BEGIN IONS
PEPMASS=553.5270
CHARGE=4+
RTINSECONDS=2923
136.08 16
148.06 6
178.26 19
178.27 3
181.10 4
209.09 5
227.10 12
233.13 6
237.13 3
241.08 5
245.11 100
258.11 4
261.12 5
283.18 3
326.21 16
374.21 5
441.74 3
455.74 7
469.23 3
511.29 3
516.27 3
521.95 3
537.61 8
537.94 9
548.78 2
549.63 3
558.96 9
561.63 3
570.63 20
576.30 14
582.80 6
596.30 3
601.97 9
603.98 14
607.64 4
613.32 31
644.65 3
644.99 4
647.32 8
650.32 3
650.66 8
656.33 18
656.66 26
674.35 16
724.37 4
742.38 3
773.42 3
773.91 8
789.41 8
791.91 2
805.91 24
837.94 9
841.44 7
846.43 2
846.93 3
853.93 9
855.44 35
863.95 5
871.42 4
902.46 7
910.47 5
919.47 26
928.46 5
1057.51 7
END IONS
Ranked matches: {"YPGKIDVHWTRAGEVQEPE": "firm"}
PTMs: none | Molecular formula: C99H147N27O31 | Error: +1.5 ppm | Intensity explained: 62% | Observed mass: 2210.079 Da | Residues whose order the peaks leave open: Y1-P2, G3-D6, T10-E14
Annotated peaks: y1 +E 148.06, y2 +P 245.11, b2 +YP 261.12, b6 674.35, b7 +V 773.42, b8 +H 910.47, b8^2+ 455.74, b9^2+ +W 548.78, b14^2+ 805.91, b14^3+ 537.61, b15^2+ +V 855.44, b15^3+ 570.63, b16^2+ +Q 919.47, b16^3+ 613.32, b17^3+ +E 656.33, y2-18 227.10, b15-18^2+ 846.43, b15-17^2+ 846.93, a2 233.13, internal-VH 237.13, internal-QE 258.11, internal-PGK 283.18, internal-PGKID 511.29, Y immonium 136.08, b14^3+ M+1 537.94, b17^3+ M+1 656.66

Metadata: The sample comes from Homo sapiens. The sample: material: brain tumor tissue; clinical group: medulloblastoma; extract: HLA class II immunoprecipitation (Tü39 and L243). Keep in mind that nobody digested this sample with a protease before measuring it. Spectra were recorded on Orbitrap Fusion Lumos using HCD fragmentation.